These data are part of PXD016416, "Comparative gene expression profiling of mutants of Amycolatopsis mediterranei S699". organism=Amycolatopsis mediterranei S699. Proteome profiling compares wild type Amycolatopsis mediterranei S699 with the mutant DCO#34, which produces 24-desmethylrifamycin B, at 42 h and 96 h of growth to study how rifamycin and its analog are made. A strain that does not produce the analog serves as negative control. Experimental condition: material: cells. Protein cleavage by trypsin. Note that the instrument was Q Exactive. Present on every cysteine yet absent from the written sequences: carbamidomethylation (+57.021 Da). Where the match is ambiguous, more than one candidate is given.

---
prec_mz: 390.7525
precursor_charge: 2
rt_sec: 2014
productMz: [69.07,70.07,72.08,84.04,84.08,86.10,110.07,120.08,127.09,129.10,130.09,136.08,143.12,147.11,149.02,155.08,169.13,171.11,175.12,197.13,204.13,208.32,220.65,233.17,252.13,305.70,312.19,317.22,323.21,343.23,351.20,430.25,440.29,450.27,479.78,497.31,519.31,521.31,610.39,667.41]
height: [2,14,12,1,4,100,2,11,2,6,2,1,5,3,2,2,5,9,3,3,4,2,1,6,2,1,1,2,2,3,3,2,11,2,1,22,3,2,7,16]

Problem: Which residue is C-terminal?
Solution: Lysine, K.

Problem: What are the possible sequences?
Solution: LGIGPPVK
Estimated confidence: 0.99

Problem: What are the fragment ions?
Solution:
- imm L/I, 86.10
- y5, 497.31
- y7, 667.41
- imm P, 70.07
- imm V, 72.08
- y4, 440.29
- b2, 171.11
- y6, 610.39
- y1-H2O, 129.10
- a2, 143.12
- int. PV-CO, 169.13
- imm K-NH3, 84.08
- y1, 147.11
- y3, 343.23
- int. GPPV, 351.20
- int. PV, 197.13
- int. GPP, 252.13
- b4-H2O, 323.21
- int. GP, 155.08
- int. GP-CO, 127.09
- y1-NH3, 130.09
- y4++, 220.65
- y6++, 305.70